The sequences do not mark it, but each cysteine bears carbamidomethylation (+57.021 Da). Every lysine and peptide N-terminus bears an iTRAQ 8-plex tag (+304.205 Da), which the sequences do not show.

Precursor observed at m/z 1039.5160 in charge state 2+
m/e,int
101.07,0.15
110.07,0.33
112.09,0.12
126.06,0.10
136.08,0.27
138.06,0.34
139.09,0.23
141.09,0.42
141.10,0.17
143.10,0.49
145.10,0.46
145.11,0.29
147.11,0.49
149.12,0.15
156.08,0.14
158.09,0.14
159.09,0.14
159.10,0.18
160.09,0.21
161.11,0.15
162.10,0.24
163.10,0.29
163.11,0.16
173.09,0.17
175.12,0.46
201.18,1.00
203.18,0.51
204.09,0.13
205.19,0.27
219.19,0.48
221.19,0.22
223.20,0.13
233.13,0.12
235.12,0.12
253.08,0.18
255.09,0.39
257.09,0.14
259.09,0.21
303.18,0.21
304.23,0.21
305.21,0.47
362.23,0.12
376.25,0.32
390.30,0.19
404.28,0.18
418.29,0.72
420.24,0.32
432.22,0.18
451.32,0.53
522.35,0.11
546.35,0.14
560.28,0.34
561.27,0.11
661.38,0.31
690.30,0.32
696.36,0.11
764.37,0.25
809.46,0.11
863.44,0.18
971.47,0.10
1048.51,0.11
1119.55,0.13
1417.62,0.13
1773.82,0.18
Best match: IQDLEEQLDEEEGAR
Posterior probability: 99%
Mods: only the fixed ones; Formula: C79[13C]7H140N23[15N]O35; Precursor error: +2.7 ppm; Cleavages seen: 8 of 14; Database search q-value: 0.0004; Protein's organism: Homo sapiens; Measured neutral mass: 2077.017 Da
Labelled peaks:
101.07 Q immonium
112.09 R-17 immonium
158.09 y1-17
175.12 y1
303.18 y3
390.30 a1
418.29 b1
432.22 y4
546.35 b2
561.27 y5
661.38 b3
690.30 y6
1417.62 y12

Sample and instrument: This sample is of Homo sapiens origin. Sample details: material: uterosacral ligament connective tissue. The digestion used trypsin. The experiment used Q Exactive as its mass spectrometer.